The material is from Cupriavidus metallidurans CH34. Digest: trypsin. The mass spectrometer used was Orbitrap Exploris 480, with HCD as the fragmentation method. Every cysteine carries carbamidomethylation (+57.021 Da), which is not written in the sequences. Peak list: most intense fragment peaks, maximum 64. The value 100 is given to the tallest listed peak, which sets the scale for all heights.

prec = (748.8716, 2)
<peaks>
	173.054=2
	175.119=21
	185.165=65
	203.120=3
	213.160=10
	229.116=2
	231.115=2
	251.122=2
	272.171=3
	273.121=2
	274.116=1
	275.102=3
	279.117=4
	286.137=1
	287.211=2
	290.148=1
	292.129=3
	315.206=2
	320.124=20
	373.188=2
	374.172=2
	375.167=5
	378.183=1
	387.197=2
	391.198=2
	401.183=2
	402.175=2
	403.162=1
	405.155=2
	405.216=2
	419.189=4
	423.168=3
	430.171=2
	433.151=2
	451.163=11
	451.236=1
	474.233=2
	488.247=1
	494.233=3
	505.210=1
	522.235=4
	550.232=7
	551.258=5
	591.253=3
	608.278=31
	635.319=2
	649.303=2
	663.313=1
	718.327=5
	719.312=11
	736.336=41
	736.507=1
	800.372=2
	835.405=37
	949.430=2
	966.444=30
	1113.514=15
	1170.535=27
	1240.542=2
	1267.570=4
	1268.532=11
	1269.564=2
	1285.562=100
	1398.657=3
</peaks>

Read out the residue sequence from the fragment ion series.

Precursor m/z = 748.8716, charge = 2+, neutral mass = 1495.729 Da.

y ions: C-terminus first, starting mass water plus a proton (19.018):
y1 175.119: +156.101 = R
y2 290.148: +115.029 = D
y4 494.233: +204.085 = a gap (could be F + G, in either order)
y5 551.258: +57.025 = G
y6 608.278: +57.020 = G
y7 736.336: +128.058 = Q
y8 835.405: +99.069 = V
y9 966.444: +131.039 = M
y10 1113.514: +147.070 = F
y11 1170.535: +57.021 = G
Delta (MH+ - last y): 326.20 = an open gap

These steps get as far as [326.20 Da]GFMVQGG[204.085 Da]DR, leaving the gaps open.

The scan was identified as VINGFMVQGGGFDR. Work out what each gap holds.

Gap 326.20 -> VIN (326.195)
Gap 204.085 -> GF (204.090)
Calculated mass 1495.724 Da; observed 1495.729 Da.

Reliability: very high, 99%
Assignments: 175.119 = y1, 185.165 = a2, 203.120 = int. MV-28, 213.160 = b2, 231.115 = int. MV, 251.122 = int. FM-28, 273.121 = y2-17, 279.117 = int. FM, 290.148 = y2, 320.124 = int. GFD, 378.183 = int. FMV, 494.233 = y4, 551.258 = y5, 591.253 = y6-17, 608.278 = y6, 718.327 = y7-18, 719.312 = y7-17, 736.336 = y7, 835.405 = y8, 966.444 = y9, 1113.514 = y10, 1170.535 = y11